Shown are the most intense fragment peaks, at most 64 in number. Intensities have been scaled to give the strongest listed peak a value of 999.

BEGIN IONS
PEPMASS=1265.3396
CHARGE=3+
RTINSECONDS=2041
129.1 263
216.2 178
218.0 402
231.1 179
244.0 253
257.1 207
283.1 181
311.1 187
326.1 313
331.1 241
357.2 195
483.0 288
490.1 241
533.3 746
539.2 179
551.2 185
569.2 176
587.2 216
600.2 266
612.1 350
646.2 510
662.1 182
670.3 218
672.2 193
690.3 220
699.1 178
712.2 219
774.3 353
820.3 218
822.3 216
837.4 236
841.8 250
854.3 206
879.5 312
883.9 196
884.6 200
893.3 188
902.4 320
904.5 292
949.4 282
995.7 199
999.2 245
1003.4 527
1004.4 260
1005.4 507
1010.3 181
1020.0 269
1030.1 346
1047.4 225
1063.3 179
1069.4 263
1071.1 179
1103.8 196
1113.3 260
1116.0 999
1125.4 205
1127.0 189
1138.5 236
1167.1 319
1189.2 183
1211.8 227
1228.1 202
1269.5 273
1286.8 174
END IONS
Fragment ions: 218.0 y2 +AK, 331.1 y3 +L, 533.3 y5 +SD, 646.2 y6 +I, 774.3 y7 +Q, 902.4 y8 +Q, 1003.4 y9 +T, 539.2 b5, 1269.5 b12, 1005.4 b19(2+), 1125.4 b21(2+) +IQ, 1211.8 b23(2+) +TA, 129.1 y1-H2O, 311.1 b3-H2O, 1167.1 b22-H2O(2+), 1004.4 y9+i
Best match: LSQPLPNHLGLVQPAGQEEIQTAQQLTQQISDLAK
Confidence: 90%
Modified residues: none | Matched intensity: 32% | From protein: Bromodomain containing 7/9 (Brd7-9, Q9VLX2) | Order not fixed by the main ion series: L1-L5, P6-V12, Q13-E19, I20-Q21, T22-A23, Q24-L26, S31-D32, A34-K35

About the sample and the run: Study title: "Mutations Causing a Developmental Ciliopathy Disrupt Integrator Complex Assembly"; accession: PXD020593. The study covers Drosophila melanogaster and Homo sapiens. Proteins were cut into peptides with trypsin. Acquired on Orbitrap Fusion. Expect fragment mass errors of up to 0.5 m/z.